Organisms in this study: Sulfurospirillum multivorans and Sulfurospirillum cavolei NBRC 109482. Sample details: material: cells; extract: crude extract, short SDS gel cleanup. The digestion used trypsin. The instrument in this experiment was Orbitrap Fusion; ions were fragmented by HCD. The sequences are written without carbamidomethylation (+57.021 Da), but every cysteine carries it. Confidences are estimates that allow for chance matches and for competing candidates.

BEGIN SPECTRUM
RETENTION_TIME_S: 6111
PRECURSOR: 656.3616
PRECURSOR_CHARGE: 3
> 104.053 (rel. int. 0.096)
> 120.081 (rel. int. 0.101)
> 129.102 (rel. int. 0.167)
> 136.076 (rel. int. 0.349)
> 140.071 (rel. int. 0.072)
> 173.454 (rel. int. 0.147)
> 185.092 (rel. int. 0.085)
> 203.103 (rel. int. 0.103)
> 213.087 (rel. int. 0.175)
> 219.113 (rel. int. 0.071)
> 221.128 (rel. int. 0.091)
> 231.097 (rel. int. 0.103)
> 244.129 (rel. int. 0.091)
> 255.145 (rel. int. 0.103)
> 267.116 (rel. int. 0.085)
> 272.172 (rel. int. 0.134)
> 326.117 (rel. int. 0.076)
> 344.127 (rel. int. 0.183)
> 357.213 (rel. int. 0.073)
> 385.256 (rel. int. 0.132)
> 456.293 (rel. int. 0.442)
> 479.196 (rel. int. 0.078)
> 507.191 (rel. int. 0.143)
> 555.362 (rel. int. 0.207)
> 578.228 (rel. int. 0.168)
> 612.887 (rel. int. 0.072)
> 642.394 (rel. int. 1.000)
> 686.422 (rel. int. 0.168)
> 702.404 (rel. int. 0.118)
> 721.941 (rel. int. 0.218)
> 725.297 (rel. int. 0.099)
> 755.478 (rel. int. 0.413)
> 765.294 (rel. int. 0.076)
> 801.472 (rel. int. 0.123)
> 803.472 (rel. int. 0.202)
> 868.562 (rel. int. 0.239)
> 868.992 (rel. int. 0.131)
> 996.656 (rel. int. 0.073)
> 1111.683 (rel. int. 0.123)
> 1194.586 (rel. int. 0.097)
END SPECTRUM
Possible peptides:
1) ETMYAFLDKLISVALPR (almost certain, 99%)
Modifications: none | Molecular formula: C91H147N21O25S | Calculated mass: 1966.0598 Da | Mass error: +1.6 ppm | Protein match: Large ribosomal subunit protein uL5 (rplE, A0AA86AQP0) | Protein positions: 94-110 | Residues the ladder does not order: E1-T2, P16-R17
Interpreted peaks: y2+ (272.172), y3+ (385.256), y4+ (456.293), y5+ (555.362), y6+ (642.394), y7+ (755.478), y8+ (868.562), y9+ (996.656), y10+ (1111.683), y11++ (612.887), y12++ (686.422), y13++ (721.941), y14++ (803.472), y15++ (868.992), b2+ (231.097), y2-NH3+ (255.145), b2-H2O+ (213.087), b3-H2O+ (344.127), b4-H2O+ (507.191), b5-H2O+ (578.228), b6-H2O+ (725.297), b10-H2O+ (1194.586), a2+ (203.103), internal AF (219.113), internal DK (244.129), internal LDK (357.213), Imm-M (104.053), Imm-F (120.081), Imm-Y (136.076)